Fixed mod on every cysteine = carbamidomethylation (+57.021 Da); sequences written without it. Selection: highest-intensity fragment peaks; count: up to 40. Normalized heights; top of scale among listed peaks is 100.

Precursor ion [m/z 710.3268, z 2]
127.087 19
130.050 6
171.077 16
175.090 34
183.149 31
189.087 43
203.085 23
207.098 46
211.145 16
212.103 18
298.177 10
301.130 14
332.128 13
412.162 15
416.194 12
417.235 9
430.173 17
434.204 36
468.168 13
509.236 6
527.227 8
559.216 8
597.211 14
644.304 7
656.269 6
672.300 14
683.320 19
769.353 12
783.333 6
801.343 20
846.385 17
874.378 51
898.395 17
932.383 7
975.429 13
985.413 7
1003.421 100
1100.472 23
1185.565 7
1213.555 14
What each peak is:
m/z 175.09: a_2
m/z 183.15: internal PI-28
m/z 189.09: y_2-18
m/z 203.09: b_2
m/z 207.10: y_2
m/z 211.15: internal PI
m/z 298.18: internal PIS
m/z 301.13: internal HY
m/z 332.13: b_3
m/z 412.16: internal EHY-18
m/z 417.24: y_4
m/z 430.17: internal EHY
m/z 509.24: internal ELEH
m/z 527.23: internal HYEP
m/z 559.22: internal EHYE
m/z 846.39: a_7
m/z 874.38: b_7
m/z 975.43: a_8
m/z 985.41: b_8-18
m/z 1003.42: b_8
m/z 1100.47: b_9
m/z 1185.57: a_10
m/z 1213.56: b_10
Interpretation: AMELEHYEPIST (almost certain)
PTMs: none
Precursor mass error: +0.2 ppm
Cleavages seen: 6 of 11
Taxon: Caenorhabditis elegans
Peptide ends: one end was not made by the enzyme

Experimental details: Species of origin: Caenorhabditis elegans. Conditions of this sample: strain: syp-4::ha(ie29); gfp::cosa-1(meIs8); genotype: HA-tagged SYP-4, GFP-tagged COSA-1; material: meiotic nuclei from germline; time: young adult (48 hours after L1); medium: peptone-enriched nematode growth medium with E. coli OP50; treatment: bait: anti-HA antibody (SYP-4::HA); extract: anti-HA immunoprecipitation, in-gel digestion. Protease for the digest: chymotrypsin.